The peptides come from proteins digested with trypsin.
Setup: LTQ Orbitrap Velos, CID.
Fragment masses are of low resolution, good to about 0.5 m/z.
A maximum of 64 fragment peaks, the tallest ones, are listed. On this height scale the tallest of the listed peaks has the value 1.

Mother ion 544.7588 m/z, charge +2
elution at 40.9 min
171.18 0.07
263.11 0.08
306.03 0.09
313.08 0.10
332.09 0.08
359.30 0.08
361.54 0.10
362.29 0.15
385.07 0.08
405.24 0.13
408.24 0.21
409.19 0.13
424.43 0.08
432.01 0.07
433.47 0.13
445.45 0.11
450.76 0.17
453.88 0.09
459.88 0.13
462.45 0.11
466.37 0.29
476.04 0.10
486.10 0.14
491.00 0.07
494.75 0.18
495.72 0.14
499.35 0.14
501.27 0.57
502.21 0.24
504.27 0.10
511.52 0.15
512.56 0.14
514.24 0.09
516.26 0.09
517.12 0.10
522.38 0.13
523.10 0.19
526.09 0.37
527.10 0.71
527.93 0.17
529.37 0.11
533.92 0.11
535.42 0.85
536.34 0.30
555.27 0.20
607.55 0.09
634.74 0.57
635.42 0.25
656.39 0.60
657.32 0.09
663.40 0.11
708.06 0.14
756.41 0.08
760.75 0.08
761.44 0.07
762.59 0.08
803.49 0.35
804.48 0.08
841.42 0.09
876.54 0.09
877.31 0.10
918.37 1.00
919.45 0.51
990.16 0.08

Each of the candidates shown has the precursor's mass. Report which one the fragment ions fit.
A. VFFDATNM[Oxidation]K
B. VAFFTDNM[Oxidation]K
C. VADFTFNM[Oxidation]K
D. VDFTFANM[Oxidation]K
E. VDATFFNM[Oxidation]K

VADFTFNM[Oxidation]K, listed as C. Number of matched b and y ions: 2 for A, 7 for B, 10 for C, 3 for D and 5 for E.

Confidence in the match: near certain, 99%
Identified fragments:
ion	m/z
y3	408.24
y4	555.27
y5	656.39
y6	803.49
y7	918.37
y7++	459.88
b2	171.18
b5-H2O	516.26
b6-H2O	663.40
a4	405.24
parent-H2O++	535.42
y5 iso1	657.32
y6 iso1	804.48
y7 iso1	919.45